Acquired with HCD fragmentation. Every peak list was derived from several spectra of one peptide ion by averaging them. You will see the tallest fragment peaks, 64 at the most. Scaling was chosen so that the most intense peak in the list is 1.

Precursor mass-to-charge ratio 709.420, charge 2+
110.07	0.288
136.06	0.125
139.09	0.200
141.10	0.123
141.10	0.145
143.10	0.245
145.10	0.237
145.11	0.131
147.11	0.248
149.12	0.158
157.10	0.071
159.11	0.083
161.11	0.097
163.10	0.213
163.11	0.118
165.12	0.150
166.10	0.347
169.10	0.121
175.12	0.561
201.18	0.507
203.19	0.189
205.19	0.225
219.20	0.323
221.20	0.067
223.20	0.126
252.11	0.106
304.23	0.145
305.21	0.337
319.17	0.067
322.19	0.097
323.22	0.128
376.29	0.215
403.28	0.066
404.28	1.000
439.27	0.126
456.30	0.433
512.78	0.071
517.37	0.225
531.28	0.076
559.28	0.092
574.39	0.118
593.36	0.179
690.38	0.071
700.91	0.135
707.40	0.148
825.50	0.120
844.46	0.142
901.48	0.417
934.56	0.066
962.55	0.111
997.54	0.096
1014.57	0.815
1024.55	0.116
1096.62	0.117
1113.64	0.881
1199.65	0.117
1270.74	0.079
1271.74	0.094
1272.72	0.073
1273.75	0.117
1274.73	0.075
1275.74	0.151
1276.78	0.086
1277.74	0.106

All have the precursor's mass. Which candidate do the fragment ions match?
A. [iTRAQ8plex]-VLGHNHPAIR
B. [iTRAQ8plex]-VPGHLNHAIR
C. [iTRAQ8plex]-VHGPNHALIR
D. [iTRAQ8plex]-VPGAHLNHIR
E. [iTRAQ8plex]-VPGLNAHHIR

A
b and y ions matched to peaks: 12 for A, 3 for B, 4 for C, 3 for D and 3 for E.

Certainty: 99%
Fragment annotation:
- 175.12: y1
- 456.30: y4
- 593.36: y5
- 707.40: y6
- 844.46: y7
- 901.48: y8
- 1014.57: y9
- 404.28: b1
- 517.37: b2
- 574.39: b3
- 825.50: b5
- 962.55: b6
- 439.27: y4-NH3
- 690.38: y6-NH3
- 997.54: y9-NH3
- 376.29: a1
- 934.56: a6
- 700.91: precursor-NH3 2+
- 141.10: internal PA-CO
- 169.10: internal PA
- 252.11: internal HN
- 110.07: imm H
- 305.21: intact tag